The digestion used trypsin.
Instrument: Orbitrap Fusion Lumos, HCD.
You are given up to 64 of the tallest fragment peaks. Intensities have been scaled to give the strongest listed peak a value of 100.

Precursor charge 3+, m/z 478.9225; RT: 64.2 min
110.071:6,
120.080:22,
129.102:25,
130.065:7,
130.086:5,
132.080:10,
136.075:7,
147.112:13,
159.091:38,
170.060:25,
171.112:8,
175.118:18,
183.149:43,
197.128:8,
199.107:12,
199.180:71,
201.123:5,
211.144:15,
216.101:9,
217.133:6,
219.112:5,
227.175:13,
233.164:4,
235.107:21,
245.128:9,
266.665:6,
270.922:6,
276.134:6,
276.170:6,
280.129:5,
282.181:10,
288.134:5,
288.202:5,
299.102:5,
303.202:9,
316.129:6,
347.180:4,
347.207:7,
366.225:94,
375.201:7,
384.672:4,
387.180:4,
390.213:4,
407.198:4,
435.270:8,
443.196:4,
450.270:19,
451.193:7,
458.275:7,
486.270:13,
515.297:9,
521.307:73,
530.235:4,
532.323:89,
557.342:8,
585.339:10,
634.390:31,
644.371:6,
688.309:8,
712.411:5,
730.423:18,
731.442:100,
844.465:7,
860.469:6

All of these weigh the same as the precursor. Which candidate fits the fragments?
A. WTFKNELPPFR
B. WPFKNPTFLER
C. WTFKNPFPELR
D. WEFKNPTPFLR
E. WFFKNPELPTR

D: WEFKNPTPFLR. Matched b and y ions by option: 2 for A, 1 for B, 3 for C, 8 for D and 3 for E.

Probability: 0.99
Peak assignments: 120.080 immonium F | 159.091 immonium W | 175.118 y1 | 266.665 y4²⁺ | 288.134 a2 | 288.202 y2 | 316.129 b2 | 390.213 int FKN | 435.270 y3 | 515.297 y4-NH3 | 532.323 y4 | 688.309 b5-NH3 | 712.411 y6-H2O | 730.423 y6 | 844.465 y7